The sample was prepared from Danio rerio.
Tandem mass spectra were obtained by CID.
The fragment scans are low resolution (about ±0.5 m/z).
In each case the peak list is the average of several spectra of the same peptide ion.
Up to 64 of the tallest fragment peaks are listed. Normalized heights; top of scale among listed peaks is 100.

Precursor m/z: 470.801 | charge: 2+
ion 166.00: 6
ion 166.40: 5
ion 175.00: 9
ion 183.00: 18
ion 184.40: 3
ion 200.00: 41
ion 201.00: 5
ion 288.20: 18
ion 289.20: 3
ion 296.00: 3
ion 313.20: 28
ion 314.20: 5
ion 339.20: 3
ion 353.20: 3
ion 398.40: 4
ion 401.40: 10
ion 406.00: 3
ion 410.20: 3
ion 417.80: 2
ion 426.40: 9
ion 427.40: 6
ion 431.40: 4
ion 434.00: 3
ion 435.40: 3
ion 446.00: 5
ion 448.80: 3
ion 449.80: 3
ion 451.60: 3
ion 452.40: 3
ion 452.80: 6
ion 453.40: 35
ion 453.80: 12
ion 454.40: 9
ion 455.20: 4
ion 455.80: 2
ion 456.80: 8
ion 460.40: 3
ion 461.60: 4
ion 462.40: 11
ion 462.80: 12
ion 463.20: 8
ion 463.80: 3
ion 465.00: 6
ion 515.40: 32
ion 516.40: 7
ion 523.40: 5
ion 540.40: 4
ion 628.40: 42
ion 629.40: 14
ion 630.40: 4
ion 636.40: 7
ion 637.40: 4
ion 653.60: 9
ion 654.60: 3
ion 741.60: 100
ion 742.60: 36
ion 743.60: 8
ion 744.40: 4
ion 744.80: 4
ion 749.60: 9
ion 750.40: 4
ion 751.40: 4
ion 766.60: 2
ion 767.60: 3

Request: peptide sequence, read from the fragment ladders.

The precursor appears at m/z 470.801 with charge 2+; its neutral mass is 939.587 Da.

y ions in order from the C-terminus, measured from water plus a proton (19.018):
y1 175.00: +155.98 = R
y2 288.20: +113.20 = L/I
y3 401.40: +113.20 = L/I
y4 515.40: +114.00 = N
y5 628.40: +113.00 = L/I
y6 741.60: +113.20 = L/I
Going from the last y ion to the whole peptide (MH+): 198.99 = perhaps A + K/Q (order unknown)

The b-ion series, read from the N-terminus, with a start of 1.007 (one proton):
b2 200.00: +198.99 = perhaps A + K/Q (order unknown)
b3 313.20: +113.20 = L/I
b4 426.40: +113.20 = L/I
b5 540.40: +114.00 = N
b6 653.60: +113.20 = L/I
b7 766.60: +113.00 = L/I
Remaining mass between the last b ion and MH+ - H2O: 155.98 = R

Combined: [198.99 Da]LLNLLR. These steps give only the mass of each gap. Read L as L or I.

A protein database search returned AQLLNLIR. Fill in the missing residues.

AQ weighs 199.096, for the gap of 198.99.
Total: 939.587 Da calculated, 939.587 Da from the precursor.

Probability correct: 99%
Fragment assignments: 175.00 [y1] | 183.00 [b2-NH3] | 200.00 [b2] | 288.20 [y2] | 313.20 [b3] | 401.40 [y3] | 426.40 [b4] | 515.40 [y4] | 516.40 [y4 iso1] | 523.40 [b5-NH3] | 540.40 [b5] | 628.40 [y5] | 629.40 [y5 iso1] | 636.40 [b6-NH3] | 653.60 [b6] | 654.60 [b6 iso1] | 741.60 [y6] | 742.60 [y6 iso1] | 749.60 [b7-NH3] | 750.40 [b7-NH3 iso1] | 766.60 [b7]